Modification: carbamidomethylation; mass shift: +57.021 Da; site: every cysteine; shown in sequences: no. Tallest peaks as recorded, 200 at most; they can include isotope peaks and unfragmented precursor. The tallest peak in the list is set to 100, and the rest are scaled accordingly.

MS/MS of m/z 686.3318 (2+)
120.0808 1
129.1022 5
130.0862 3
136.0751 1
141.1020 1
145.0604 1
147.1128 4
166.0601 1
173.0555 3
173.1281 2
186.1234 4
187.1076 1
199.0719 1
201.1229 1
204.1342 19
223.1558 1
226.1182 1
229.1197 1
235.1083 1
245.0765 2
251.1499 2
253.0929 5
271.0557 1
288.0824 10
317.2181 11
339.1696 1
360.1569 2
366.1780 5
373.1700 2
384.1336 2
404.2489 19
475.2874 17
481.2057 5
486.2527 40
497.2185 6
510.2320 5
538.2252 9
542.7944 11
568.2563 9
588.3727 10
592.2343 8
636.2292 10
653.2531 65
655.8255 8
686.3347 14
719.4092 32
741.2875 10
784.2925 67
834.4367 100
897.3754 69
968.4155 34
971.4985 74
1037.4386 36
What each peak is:
m/z 129.1022: y1-H2O
m/z 130.0862: y1-NH3
m/z 145.0604: a1
m/z 147.1128: y1
m/z 173.0555: b1
m/z 173.1281: int(SL-CO)
m/z 186.1234: y2-H2O
m/z 187.1076: y2-NH3
m/z 201.1229: int(SL)
m/z 204.1342: y2
m/z 223.1558: int(LH-CO)
m/z 229.1197: int(DL)
m/z 251.1499: int(LH)
m/z 253.0929: int(HD)
m/z 288.0824: b2
m/z 317.2181: y3
m/z 360.1569: int(DML)
m/z 366.1780: int(DLH)
m/z 373.1700: a3
m/z 384.1336: int(HDM)
m/z 404.2489: y4
m/z 475.2874: y5
m/z 481.2057: int(DLHD)
m/z 486.2527: y9 2+
m/z 497.2185: int(LHDM)
m/z 510.2320: a4
m/z 538.2252: b4
m/z 542.7944: y10 2+
m/z 588.3727: y6
m/z 653.2531: b5
m/z 686.3347: precursor 2+
m/z 719.4092: y7
m/z 784.2925: b6
m/z 834.4367: y8
m/z 897.3754: b7
m/z 968.4155: b8
m/z 971.4985: y9
m/z 1037.4386: b9-H2O
Shortlist:
- (carb)-EDLHDMLASLGK | fairly high
Mods: carbamylation on the N-terminus; Intensity explained: 93%; Neutral mass: 1370.649 Da; Residues the ladder does not order: none

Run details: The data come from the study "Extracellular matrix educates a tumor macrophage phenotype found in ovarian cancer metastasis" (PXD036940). The sample originates from Homo sapiens. Recorded for this sample: clinical group: ovarian cancer metastasis; extract: ECM enrichment, urea solubilization, trypsin digest. The protease here was trypsin. The peptides were measured on Q Exactive.